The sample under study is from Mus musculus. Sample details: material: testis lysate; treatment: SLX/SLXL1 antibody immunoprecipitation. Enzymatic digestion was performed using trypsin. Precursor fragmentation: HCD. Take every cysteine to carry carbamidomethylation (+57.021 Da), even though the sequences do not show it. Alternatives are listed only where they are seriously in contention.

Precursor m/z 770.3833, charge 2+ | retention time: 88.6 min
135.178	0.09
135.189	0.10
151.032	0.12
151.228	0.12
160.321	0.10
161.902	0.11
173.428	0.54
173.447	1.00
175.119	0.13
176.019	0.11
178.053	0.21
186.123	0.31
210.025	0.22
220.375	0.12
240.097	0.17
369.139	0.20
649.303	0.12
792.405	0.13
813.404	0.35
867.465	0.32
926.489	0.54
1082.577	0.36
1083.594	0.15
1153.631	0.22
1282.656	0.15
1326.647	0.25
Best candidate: EQEAGVLAMDALHR, probability 0.90
Modifications: none; Calculated monoisotopic mass: 1538.7511 Da; Precursor error: +0.6 ppm; Intensity explained: 30%; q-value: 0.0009; Source protein: B-TFIID TATA-box binding protein associated factor 1 (Btaf1, E9QAE3); Order taken from the database: E1-Q2, E3-A4, G5-V6, A8-H13
Assigned peaks: 926.489 = y8 | 1082.577 = y10 | 813.404 = y7 | 369.139 = b3-H2O | 240.097 = b2-H2O | 1282.656 = y12 | 175.119 = y1